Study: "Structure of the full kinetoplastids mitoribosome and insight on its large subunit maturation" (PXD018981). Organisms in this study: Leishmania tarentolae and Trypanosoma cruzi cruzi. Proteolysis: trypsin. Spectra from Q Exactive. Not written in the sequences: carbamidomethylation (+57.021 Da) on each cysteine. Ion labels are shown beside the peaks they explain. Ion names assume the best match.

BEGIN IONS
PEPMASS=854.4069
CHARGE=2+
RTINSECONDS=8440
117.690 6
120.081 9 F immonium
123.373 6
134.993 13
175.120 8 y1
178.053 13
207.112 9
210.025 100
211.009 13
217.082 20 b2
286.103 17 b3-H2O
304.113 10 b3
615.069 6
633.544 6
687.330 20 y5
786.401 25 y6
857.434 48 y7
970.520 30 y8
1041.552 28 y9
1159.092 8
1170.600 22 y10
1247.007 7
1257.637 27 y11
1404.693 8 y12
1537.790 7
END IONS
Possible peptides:
- TDSFSEALAVFYAMR [0.99]
Elemental formula: C77H114N18O24S
Theoretical neutral mass: 1706.7974 Da
Precursor error: +1.1 ppm
Share of listed intensity explained: 58%
Cleavages seen: 10 of 14
Observed mass: 1706.799 Da
Order not shown by the fragments: T1-D2, F11-M14